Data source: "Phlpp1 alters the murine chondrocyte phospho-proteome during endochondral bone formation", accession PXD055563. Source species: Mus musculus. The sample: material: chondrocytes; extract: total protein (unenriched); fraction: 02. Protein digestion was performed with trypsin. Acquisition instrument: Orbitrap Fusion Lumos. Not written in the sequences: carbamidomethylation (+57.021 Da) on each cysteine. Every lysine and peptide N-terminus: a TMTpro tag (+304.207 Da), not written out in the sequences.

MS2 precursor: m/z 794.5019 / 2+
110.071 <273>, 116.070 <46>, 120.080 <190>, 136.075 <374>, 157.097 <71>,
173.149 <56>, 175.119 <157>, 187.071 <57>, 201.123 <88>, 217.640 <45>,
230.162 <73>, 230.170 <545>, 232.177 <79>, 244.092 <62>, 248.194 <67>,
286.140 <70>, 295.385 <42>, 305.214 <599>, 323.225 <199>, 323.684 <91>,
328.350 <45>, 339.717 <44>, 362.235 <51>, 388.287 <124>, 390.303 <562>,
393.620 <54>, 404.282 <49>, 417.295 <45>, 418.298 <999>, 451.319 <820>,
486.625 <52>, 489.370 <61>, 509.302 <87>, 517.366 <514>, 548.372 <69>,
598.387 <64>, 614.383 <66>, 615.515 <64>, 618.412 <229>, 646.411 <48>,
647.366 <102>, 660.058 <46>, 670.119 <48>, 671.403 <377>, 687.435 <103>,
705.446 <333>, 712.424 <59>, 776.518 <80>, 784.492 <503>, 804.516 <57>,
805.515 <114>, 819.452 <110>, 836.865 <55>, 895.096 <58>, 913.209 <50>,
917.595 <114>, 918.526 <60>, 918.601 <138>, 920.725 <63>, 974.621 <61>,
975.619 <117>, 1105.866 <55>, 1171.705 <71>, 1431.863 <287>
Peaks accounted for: y1 +K (451.319) | y2 +Y (614.383) | y3 +G (671.403) | y4 +L (784.492) | b1 +I (418.298) | b2 +V (517.366) | b3 +T (618.412) | b4 +S (705.446) | b5 +V (804.516) | b6 +L (917.595) | b7 +G (974.621) | b4-H2O (687.435) | a1 (390.303) | a2 (489.370) | a5 (776.518) | internal VT (201.123) | imm(Y) (136.075) | cleaved tag (305.214)
Peptide: IVTSVLGYK (confident, 99%)
Mods: only the fixed ones | Formula: C62[13C]14H128N12[15N]4O19 | Calculated mass: 1586.9893 Da | Precursor error: -0.0 ppm | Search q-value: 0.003 | Organism: Mus musculus | Neutral mass: 1586.989 Da | Specificity: one end was not made by the enzyme | Order not fixed by the main ion series: none